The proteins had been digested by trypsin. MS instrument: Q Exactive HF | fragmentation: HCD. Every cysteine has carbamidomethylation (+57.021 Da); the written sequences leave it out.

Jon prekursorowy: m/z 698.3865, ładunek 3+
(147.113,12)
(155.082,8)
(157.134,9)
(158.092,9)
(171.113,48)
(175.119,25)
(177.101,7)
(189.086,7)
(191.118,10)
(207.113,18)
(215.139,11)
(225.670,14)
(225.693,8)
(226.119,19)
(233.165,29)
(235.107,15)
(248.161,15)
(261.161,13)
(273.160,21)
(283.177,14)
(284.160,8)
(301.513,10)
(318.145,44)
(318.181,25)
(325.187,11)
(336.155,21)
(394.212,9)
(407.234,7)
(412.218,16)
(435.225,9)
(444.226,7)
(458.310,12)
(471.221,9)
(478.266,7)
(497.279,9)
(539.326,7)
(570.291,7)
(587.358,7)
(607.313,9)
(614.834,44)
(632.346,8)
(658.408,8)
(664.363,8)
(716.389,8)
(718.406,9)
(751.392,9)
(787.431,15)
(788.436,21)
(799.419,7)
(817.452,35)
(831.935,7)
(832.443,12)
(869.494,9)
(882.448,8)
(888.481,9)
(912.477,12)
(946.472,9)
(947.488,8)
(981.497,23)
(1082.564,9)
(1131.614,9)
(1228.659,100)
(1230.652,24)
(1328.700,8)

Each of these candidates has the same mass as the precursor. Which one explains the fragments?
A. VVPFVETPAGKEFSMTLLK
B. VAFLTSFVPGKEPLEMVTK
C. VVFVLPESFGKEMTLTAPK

Answer B: VAFLTSFVPGKEPLEMVTK.

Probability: 99%
Ion assignments:
mz,ion
147.113,y1
171.113,b2
248.161,y2
283.177,internal PGK
318.145,internal TSF-H2O
318.181,b3
336.155,internal TSF
412.218,internal PGKE
435.225,internal TSFV
478.266,y4
570.291,internal PLEMV
607.313,y5
614.834,y11++
664.363,y12++
817.452,y7
831.935,y15++
832.443,y15++ isotope
888.481,y16++
1131.614,y10
1228.659,y11